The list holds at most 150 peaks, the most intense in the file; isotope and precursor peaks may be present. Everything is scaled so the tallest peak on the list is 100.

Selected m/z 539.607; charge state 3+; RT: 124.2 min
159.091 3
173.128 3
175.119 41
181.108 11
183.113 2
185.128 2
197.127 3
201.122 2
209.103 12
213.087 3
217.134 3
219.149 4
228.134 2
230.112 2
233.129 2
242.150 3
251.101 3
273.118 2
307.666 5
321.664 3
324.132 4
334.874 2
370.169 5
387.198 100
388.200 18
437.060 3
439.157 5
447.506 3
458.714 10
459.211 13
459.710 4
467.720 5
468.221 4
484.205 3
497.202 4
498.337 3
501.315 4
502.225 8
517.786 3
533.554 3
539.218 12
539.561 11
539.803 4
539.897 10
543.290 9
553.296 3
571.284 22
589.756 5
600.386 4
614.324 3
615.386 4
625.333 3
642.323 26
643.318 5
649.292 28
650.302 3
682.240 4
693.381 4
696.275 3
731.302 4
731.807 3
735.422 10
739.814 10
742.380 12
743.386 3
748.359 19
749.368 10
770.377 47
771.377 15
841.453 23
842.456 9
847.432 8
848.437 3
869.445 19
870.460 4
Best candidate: DREGLAQVVFDPDR - 99%
Mods: none | Molecular formula: C69H109N21O24 | Backbone bonds with an ion: 8 of 13 | Organism: Pseudomonas aeruginosa | Neutral mass: 1615.799 Da
Interpreted peaks: y1 +R at 175.12, y3 +PD at 387.20, y4 +D at 502.23, y5 +F at 649.29, y6 +V at 748.36, y7 +V at 847.43, b5 at 571.28, b6 +A at 642.32, b6++ at 321.66, b7 +Q at 770.38, b8 +V at 869.45, y2-NH3 at 273.12, y3-NH3 at 370.17, y13-H2O++ at 742.38, a5 at 543.29, a6 at 614.32, a8 at 841.45, int LA at 185.13, int DP at 213.09, int QV at 228.13, int GLA at 242.15, y3 isotope at 388.20, y5 isotope at 650.30, y6 isotope at 749.37, b7 isotope at 771.38, a8 isotope at 842.46, y7 isotope at 848.44

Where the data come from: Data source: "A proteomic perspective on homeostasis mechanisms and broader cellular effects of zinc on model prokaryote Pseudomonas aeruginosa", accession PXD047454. The sample material stems from Pseudomonas aeruginosa PAO1. The sample: material: cells; medium: M9 minimal medium; time: 16 h (mid-log phase). Digestion: trypsin. The mass spectrometer was Q Exactive.